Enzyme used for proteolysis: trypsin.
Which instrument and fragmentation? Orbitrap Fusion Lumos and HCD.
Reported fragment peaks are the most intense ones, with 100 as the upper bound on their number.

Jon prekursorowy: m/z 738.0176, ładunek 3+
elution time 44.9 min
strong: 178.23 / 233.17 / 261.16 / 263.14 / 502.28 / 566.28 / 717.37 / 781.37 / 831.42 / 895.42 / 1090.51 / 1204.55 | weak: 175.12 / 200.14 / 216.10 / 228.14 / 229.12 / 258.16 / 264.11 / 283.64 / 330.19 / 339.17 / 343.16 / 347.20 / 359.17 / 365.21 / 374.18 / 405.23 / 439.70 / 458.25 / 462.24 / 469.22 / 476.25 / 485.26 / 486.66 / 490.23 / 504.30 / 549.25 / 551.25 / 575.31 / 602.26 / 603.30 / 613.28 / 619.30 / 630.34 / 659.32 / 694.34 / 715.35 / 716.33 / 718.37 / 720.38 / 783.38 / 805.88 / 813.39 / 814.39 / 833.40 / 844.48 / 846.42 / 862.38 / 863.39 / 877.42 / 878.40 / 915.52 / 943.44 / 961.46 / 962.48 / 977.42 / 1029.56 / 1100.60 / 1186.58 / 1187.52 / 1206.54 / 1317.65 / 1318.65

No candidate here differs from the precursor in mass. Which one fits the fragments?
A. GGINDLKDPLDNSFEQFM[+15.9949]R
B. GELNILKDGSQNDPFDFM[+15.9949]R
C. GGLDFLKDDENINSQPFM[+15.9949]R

C, i.e. GGLDFLKDDENINSQPFM[+15.9949]R.

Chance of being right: 99%
Fragment ions: 566.28 y4 | 502.28 y4-CH4SO | 1204.55 b11 | 895.42 y7 | 717.37 y6-CH4SO | 781.37 y6 | 1090.51 b10 | 261.16 int(FL) | 233.17 int(FL-CO) | 961.46 b9 | 343.16 b4 | 283.64 y4++ | 1187.52 b11-NH3 | 630.34 y5-CH4SO | 694.34 y5 | 878.40 y7-NH3 | 490.23 b5 | 1318.65 b12 isotope | 216.10 int(SQ) | 228.14 b3 | 659.32 b12++ | 175.12 y1 | 1317.65 b12 | 846.42 b8 | 200.14 a3 | 469.22 y3 | 863.39 b16-H2O++ | 716.33 b13++ | 549.25 y4-NH3 | 943.44 b9-H2O | 439.70 y7-NH3++ | 258.16 y2-CH4SO